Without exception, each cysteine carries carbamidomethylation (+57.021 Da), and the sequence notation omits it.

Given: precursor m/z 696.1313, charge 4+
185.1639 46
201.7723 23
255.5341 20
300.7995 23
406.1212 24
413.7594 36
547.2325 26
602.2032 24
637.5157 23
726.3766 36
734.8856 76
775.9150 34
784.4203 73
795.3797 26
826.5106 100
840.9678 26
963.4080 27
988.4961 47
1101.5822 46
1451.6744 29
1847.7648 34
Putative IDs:
- LVGETPIYDIIVGNGEGEVPLAKLER (toss-up)
Observed mass: 2780.496 Da
Annotation:
185.1639  a2
413.7594  y7++
726.3766  y14-NH3++
734.8856  y14++
775.9150  y15-NH3++
784.4203  y15++
826.5106  y7
840.9678  y16++
988.4961  b9
1101.5822  b10

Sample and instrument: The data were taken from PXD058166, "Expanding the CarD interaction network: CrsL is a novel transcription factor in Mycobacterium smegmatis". The sample under study is from Mycolicibacterium smegmatis. Sample conditions: material: cells; genotype: CarD-FLAG; treatment: anhydrotetracycline induction; dose: 1 ng/mL anhydrotetracycline; time: stationary phase (24 h); medium: Middlebrook 7H9 with 0.2% glycerol and 0.05% Tween 80; extract: anti-FLAG immunoprecipitation eluate. Digested with trypsin. The mass spectrometer used was Orbitrap Fusion Lumos, with HCD as the fragmentation method.